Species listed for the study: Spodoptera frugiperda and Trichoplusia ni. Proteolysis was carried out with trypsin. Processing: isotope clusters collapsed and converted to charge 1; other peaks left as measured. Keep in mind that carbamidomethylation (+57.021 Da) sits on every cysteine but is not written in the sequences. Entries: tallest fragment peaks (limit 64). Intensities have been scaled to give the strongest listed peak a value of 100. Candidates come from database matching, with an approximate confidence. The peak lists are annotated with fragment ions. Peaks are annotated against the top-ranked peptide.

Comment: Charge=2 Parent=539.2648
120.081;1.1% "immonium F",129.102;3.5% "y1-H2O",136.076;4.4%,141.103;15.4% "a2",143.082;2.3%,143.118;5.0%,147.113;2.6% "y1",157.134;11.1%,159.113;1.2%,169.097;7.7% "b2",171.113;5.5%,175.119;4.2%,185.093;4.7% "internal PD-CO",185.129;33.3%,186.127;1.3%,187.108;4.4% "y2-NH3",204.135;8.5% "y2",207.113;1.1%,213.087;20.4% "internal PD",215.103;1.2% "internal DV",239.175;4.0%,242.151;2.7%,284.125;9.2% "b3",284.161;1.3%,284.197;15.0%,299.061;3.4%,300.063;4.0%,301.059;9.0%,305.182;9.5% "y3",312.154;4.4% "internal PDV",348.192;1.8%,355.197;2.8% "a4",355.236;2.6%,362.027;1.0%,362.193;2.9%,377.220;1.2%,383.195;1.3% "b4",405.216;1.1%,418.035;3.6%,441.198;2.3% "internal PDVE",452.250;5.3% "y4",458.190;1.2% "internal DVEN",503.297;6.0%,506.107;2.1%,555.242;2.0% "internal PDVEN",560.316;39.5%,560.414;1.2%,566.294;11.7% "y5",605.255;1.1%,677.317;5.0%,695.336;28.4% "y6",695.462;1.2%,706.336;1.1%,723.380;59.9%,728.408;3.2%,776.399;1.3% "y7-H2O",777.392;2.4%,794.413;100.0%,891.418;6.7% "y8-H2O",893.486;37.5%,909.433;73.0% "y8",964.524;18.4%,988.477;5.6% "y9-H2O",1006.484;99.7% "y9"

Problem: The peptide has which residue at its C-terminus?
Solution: Lysine, i.e. K.

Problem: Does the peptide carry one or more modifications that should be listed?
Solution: No, nothing to report.

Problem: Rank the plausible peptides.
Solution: APDVENFTGK
How sure: 99%
Lower-ranked matches: nothing close